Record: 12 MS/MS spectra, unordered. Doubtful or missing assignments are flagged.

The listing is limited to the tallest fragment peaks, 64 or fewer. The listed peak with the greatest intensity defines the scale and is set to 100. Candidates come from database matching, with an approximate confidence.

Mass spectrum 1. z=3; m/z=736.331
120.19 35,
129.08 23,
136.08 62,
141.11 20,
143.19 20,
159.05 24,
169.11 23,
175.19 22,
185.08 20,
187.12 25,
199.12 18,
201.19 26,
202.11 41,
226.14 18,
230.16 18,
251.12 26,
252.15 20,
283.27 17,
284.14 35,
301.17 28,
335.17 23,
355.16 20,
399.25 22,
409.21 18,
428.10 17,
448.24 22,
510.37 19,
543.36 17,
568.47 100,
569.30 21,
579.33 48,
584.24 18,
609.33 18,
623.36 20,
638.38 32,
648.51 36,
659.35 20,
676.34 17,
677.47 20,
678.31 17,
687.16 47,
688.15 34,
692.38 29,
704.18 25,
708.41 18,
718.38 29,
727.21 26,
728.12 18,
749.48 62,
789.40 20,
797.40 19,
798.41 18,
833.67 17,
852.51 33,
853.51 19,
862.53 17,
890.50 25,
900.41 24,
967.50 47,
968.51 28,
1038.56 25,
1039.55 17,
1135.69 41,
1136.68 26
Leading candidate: AASADSTTEGT(ph)PADGFTVLSTK, probability 80% or AASADST(ph)TEGTPADGFTVLSTK, probability 5% or AASADSTT(ph)EGTPADGFTVLSTK, probability 5%
Positional isomers that this scan does not fully resolve.
Annotation for the leading candidate:
335.17 y3
448.24 y4
648.51 y6
852.51 y8
967.50 y9
1038.56 y10
1135.69 y11
568.47 y11(2+)
687.16 y13(2+)
143.19 b2
230.16 b3
301.17 b4
129.08 y1-H2O
638.38 y13-H3PO4(2+)
202.11 a3
120.19 F immonium
853.51 y8+i
968.51 y9+i
1039.55 y10+i
1136.68 y11+i

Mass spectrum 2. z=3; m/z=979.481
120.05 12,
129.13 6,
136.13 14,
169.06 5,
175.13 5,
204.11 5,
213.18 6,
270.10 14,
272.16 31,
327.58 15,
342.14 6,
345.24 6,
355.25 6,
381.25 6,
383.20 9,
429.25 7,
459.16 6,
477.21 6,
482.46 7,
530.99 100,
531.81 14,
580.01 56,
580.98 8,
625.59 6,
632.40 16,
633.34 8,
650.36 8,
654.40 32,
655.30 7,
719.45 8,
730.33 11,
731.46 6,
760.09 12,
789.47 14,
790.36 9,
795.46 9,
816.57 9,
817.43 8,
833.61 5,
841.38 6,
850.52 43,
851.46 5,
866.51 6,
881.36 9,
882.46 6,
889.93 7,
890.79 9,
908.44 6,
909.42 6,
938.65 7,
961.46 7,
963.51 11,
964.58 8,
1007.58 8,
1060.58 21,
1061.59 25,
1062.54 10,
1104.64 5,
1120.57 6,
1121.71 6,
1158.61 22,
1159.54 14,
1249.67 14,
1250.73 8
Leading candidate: GIKDDEHIVLEPGDLFPPFSPPPS(ph)PR, probability 90% or GIKDDEHIVLEPGDLFPPFS(ph)PPPSPR, probability 5%
Positional isomers that this scan does not fully resolve.
Modified residues: phosphorylation on S24; Explained intensity: 58%; Bonds covered: 13 of 25
Annotation for the leading candidate:
175.13 y1
272.16 y2
633.34 y5
730.33 y6
817.43 y7
1061.59 y9
1158.61 y10
580.01 y10(2+)
908.44 b8
1007.58 b9
1120.57 b10
625.59 b11(2+)
760.09 b14(2+)
816.57 b15(2+)
889.93 b16(2+)
938.65 b17(2+)
632.40 y6-H3PO4
719.45 y7-H3PO4
866.51 y8-H3PO4
963.51 y9-H3PO4
482.46 y9-H3PO4(2+)
530.99 y10-H3PO4(2+)
795.46 b7 or y15-H3PO4(2+)
1060.58 y10-H3PO4 or b19(2+)
1249.67 b11 or b23(2+)
120.05 F immonium
731.46 y6+i
1062.54 y9+i
1159.54 y10+i

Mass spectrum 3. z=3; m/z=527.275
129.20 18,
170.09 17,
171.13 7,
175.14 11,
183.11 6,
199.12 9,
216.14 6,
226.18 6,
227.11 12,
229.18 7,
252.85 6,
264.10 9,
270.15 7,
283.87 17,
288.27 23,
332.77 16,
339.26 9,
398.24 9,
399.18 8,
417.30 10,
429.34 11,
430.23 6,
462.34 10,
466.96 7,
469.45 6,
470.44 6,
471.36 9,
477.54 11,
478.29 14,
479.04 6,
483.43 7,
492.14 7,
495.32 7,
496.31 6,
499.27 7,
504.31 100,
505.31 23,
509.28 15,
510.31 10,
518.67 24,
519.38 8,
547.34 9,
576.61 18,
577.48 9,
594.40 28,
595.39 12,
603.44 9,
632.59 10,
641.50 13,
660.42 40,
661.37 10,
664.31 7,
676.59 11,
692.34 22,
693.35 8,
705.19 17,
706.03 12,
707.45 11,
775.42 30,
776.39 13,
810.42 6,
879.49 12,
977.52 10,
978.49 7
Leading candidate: SKLS(ph)PVLDGVSELR, probability 98%
Modified residues: phosphorylation on S4; Explained intensity: 51%; Bonds covered: 9 of 13
Annotation:
175.14 y1
288.27 y2
417.30 y3
504.31 y4
252.85 y4(2+)
603.44 y5
660.42 y6
775.42 y7
216.14 b2
692.34 b6
977.52 b9
270.15 y2-H2O
199.12 b2-NH3
398.24 b4-H3PO4
478.29 b4-H2O
495.32 b5-H3PO4
594.40 b6-H3PO4
707.45 b7-H3PO4
879.49 b9-H3PO4
505.31 y4+i
595.39 b6-H3PO4+i
661.37 y6+i
693.35 b6+i
776.39 y7+i

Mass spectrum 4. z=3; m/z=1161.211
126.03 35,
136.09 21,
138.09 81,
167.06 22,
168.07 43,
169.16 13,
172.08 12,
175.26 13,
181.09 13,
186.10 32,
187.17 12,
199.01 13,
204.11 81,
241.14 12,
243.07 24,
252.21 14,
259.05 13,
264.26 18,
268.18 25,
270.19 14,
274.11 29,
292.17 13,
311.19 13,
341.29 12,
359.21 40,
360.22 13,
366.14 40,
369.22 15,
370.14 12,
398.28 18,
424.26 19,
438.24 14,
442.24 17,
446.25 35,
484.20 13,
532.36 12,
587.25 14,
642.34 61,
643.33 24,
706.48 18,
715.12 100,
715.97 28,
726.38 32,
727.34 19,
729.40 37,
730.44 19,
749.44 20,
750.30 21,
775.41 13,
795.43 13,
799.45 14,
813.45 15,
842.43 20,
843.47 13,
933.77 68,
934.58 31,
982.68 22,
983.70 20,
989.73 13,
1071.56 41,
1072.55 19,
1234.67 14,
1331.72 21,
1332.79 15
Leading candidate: unknown

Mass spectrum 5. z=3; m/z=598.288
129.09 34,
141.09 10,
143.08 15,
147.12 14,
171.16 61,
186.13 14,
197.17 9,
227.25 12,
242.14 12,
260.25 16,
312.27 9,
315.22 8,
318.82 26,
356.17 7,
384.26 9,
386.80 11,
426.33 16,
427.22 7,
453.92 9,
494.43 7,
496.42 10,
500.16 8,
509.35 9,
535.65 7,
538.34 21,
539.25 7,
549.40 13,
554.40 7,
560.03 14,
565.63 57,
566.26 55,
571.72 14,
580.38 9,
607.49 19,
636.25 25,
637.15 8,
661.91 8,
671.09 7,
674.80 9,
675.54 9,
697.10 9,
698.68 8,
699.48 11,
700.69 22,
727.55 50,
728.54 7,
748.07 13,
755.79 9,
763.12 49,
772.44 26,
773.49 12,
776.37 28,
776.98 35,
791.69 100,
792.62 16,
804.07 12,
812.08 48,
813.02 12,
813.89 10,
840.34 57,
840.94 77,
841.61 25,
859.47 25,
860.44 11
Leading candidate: LGAGGGS(ph)PEKSPSAQELK, probability 98%
Modified residues: phosphorylation on S7; Explained intensity: 54%; Bonds covered: 12 of 17
Annotation:
147.12 y1
260.25 y2
772.44 y7
386.80 y7(2+)
859.47 y8
494.43 y9(2+)
607.49 y11(2+)
748.07 y14(2+)
776.37 y15(2+)
812.08 y16(2+)
840.34 y17(2+)
171.16 b2
242.14 b3
356.17 b5
580.38 b7
560.03 b12(2+)
129.09 y1-H2O
727.55 y15-H3PO4(2+)
763.12 y16-H3PO4(2+)
791.69 y17-H3PO4(2+)
554.40 b13-H3PO4(2+)
143.08 a2
565.63 prec-H3PO4(3+)
773.49 y7+i
860.44 y8+i

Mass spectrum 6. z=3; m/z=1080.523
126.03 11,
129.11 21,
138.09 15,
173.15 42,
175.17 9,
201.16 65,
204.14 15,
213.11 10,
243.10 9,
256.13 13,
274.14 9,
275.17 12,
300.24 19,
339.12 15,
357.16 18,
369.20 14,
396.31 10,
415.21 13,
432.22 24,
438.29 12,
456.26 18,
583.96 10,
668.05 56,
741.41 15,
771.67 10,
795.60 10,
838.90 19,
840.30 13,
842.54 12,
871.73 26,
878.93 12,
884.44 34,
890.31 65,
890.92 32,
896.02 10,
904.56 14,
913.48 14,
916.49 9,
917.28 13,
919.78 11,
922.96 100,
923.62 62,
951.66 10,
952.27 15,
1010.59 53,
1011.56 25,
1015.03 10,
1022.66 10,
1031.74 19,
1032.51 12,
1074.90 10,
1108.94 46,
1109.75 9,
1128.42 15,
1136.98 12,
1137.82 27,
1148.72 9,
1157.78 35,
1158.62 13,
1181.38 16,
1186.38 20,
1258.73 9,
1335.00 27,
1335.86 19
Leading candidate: unknown

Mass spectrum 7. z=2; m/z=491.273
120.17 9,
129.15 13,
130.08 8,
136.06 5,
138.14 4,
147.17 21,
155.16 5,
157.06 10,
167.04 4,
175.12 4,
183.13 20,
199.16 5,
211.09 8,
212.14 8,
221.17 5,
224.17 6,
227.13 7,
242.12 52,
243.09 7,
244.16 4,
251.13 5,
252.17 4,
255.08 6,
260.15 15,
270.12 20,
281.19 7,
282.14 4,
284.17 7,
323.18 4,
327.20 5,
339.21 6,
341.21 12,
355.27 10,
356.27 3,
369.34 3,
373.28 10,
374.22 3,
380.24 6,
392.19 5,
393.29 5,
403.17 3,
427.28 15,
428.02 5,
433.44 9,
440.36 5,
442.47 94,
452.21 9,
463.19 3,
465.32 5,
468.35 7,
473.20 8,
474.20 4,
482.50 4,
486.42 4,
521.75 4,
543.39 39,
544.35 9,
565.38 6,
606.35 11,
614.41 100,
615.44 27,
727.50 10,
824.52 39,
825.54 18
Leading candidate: S(ph)SIAGLLLK, probability 50% or SS(ph)IAGLLLK, probability 45%
Positional isomers that this scan does not fully resolve.
Annotation for the leading candidate:
147.17 y1
260.15 y2
373.28 y3
486.42 y4
543.39 y5
614.41 y6
727.50 y7
255.08 b2
129.15 y1-H2O
242.12 y2-H2O
355.27 y3-H2O
157.06 b2-H3PO4
270.12 b3-H3PO4
341.21 b4-H3PO4
227.13 a2
442.47 prec-H3PO4(2+)
374.22 y3+i
544.35 y5+i
615.44 y6+i

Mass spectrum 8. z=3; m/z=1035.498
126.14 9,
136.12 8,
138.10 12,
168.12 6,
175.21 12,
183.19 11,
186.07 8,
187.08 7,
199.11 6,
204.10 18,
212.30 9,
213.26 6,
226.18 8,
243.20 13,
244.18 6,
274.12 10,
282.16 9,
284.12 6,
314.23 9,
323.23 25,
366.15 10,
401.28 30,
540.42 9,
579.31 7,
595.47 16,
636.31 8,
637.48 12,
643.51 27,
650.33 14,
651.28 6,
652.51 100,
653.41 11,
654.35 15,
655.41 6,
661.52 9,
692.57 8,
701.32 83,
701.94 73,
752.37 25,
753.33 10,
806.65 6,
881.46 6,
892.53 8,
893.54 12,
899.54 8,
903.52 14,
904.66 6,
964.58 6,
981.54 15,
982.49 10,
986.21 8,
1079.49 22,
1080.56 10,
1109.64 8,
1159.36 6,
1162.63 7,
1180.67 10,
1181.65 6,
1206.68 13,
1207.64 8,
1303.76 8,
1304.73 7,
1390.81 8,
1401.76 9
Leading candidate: LEAPPSPSLGSGLGTEPLPPQPTEPSS(ph)PER, probability 80% or LEAPPSPSLGSGLGTEPLPPQPTEPS(ph)SPER, probability 15%
Positional isomers that this scan does not fully resolve.
Annotation for the leading candidate:
175.21 y1
401.28 y3
752.37 y6
881.46 y7
982.49 y8
1079.49 y9
540.42 y9(2+)
1401.76 y12
701.32 y12(2+)
806.65 y14(2+)
243.20 b2
314.23 b3
595.47 b6
892.53 b9
654.35 y6-H3PO4
964.58 y8-H2O
981.54 y9-H3PO4
1109.64 y10-H3PO4
652.51 y12-H3PO4(2+)
986.21 y19-H3PO4(2+)
1206.68 b13 or y11-H3PO4
1303.76 b27-H3PO4(2+) or y12-H3PO4
753.33 y6+i
1080.56 y9+i

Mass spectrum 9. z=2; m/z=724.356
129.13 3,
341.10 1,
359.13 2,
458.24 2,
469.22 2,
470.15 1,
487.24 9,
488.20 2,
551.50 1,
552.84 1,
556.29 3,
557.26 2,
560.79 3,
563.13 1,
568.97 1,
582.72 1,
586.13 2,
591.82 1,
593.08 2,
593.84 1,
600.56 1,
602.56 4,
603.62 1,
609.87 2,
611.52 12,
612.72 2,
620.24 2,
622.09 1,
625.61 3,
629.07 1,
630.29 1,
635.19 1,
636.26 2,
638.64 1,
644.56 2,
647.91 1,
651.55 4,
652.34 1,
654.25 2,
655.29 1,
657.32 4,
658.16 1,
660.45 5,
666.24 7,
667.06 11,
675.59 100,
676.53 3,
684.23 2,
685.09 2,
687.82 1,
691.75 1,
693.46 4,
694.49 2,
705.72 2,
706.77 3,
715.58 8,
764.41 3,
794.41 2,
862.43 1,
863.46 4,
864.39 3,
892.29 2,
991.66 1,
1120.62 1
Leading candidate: KTEVQAHS(ph)PSRK, probability 90% or KTEVQAHSPS(ph)RK, probability 10%
Positional isomers that this scan does not fully resolve.
Modified residues: phosphorylation on S8; Explained intensity: 64%; Bonds covered: 4 of 11
Annotation for the leading candidate:
487.24 y4
654.25 y5
660.45 y11(2+)
657.32 b6
794.41 b7
129.13 y1-H2O
556.29 y5-H3PO4
693.46 y6-H3PO4
764.41 y7-H3PO4
560.79 y10-H3PO4(2+)
611.52 y11-H3PO4(2+)
863.46 b8-H3PO4
602.56 b11-H3PO4(2+)
675.59 prec-H3PO4(2+)
488.20 y4+i
658.16 b6+i
694.49 y6-H3PO4+i
864.39 b8-H3PO4+i

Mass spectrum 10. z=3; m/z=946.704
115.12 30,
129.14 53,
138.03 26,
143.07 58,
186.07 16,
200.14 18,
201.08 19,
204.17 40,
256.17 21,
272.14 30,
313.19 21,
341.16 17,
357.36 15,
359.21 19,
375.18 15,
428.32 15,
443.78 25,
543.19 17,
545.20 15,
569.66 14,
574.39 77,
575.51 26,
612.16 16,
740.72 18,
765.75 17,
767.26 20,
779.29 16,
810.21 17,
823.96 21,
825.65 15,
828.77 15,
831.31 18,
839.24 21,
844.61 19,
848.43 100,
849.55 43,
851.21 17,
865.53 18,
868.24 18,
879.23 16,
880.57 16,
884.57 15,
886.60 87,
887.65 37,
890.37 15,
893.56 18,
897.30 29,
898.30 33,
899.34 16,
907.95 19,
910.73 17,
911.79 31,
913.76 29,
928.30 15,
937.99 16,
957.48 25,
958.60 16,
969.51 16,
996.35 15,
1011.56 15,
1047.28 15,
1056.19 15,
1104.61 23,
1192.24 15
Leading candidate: none found

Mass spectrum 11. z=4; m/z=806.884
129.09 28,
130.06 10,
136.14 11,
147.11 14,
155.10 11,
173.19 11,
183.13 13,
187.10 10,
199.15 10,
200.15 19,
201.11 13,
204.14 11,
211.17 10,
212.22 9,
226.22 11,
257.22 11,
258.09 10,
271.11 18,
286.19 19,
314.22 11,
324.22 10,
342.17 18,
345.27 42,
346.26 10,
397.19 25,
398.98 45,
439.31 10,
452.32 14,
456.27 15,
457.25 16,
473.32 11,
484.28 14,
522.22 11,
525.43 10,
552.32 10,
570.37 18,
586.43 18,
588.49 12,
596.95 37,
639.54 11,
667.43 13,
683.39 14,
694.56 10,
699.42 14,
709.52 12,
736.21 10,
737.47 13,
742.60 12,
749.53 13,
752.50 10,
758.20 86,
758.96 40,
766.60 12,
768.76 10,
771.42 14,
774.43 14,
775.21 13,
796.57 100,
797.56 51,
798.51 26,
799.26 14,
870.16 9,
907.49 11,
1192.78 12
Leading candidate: unknown

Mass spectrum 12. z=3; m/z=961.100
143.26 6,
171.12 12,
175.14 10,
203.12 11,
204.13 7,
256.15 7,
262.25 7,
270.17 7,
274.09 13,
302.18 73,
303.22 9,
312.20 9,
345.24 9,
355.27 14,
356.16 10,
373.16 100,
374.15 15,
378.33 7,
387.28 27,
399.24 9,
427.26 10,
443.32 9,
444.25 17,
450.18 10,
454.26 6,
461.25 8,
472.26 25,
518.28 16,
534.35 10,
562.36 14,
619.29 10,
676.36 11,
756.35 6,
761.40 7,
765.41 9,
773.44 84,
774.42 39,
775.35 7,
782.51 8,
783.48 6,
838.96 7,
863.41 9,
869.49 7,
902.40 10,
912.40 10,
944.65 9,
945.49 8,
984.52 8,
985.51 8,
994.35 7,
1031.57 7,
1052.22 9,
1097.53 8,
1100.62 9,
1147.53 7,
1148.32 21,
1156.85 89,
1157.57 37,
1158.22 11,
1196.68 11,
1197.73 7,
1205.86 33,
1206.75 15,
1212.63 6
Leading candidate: SDVAVPLTLHGY(ph)SDLDSEEPGTGGAASR, probability 30% or SDVAVPLTLHGYSDLDS(ph)EEPGTGGAASR, probability 25% or SDVAVPLTLHGYS(ph)DLDSEEPGTGGAASR, probability 25% or SDVAVPLT(ph)LHGYSDLDSEEPGTGGAASR, probability 15%
Positional isomers that this scan does not fully resolve.
Annotation for the leading candidate:
175.14 y1
262.25 y2
461.25 y5
518.28 y6
619.29 y7
676.36 y8
773.44 y9
902.40 y10
1031.57 y11
1100.62 y21(2+)
1156.85 y22(2+)
1205.86 y23(2+)
203.12 b2
302.18 b3
373.16 b4
472.26 b5
783.48 b8
756.35 y9-NH3
984.52 y19-H2O(2+)
1196.68 y23-H2O(2+)
355.27 b4-H2O
454.26 b5-H2O
765.41 b8-H2O
274.09 a3
345.24 a4
387.28 y9(2+) or y4-NH3
444.25 y5-NH3 or a5
374.15 b4+i
774.42 y9+i

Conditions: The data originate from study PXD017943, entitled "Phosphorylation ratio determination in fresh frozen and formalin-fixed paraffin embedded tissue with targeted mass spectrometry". The biological source of the sample is Homo sapiens. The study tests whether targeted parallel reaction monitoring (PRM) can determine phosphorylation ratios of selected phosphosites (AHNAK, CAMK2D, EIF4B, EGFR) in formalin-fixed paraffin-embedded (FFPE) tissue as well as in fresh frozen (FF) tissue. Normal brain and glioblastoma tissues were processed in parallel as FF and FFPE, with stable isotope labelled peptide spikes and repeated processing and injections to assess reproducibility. MS used: Orbitrap Fusion Lumos. Low-resolution MS/MS; allow 0.5 m/z on fragment masses.